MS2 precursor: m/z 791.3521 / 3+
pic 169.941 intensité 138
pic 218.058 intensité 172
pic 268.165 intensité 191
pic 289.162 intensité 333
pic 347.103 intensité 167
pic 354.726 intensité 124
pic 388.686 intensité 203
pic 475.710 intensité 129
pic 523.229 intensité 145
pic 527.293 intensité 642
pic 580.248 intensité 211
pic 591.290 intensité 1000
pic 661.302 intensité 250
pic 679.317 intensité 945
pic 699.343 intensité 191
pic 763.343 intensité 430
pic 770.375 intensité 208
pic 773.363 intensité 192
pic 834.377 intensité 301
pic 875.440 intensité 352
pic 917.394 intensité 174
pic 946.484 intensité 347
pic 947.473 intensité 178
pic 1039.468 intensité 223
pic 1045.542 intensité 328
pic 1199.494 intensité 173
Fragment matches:
218.058 → int. C[Carbamidomethyl]G
268.165 → int. PVA
347.103 → int. C[Carbamidomethyl]GE
388.686 → b_8²⁺
523.229 → b_5
527.293 → y_5-CH4SO
580.248 → b_6
591.290 → y_5
661.302 → b_7-H2O
679.317 → b_7
699.343 → y_7-CH4SO
763.343 → y_7
770.375 → y_8-CH4SO
834.377 → y_8
875.440 → b_9
946.484 → b_10
1045.542 → b_11
Candidates, best first:
1) EANHAGVPVAVC[Carbamidomethyl]GEM[Oxidation]AGDPAM[Oxidation]TR: 90%
PTMs: carbamidomethylation on C12, oxidation on M15 and oxidation on M21
Calculated monoisotopic mass: 2371.0355 Da
Precursor error: -0.4 ppm
Matched intensity: 79%
Cleavages seen: 10 of 22
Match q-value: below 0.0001
Neutral mass: 2371.034 Da
Order taken from the database: E1-A5, C12-M15, G17-D18, P19-R23

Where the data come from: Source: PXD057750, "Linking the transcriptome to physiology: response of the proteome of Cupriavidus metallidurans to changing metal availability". The sample was obtained from Cupriavidus metallidurans CH34. The sample: medium: Tris-buffered mineral salt medium with sodium gluconate. Digestion: trypsin. The measurements used Orbitrap Exploris 480 as the mass spectrometer and HCD for fragmentation.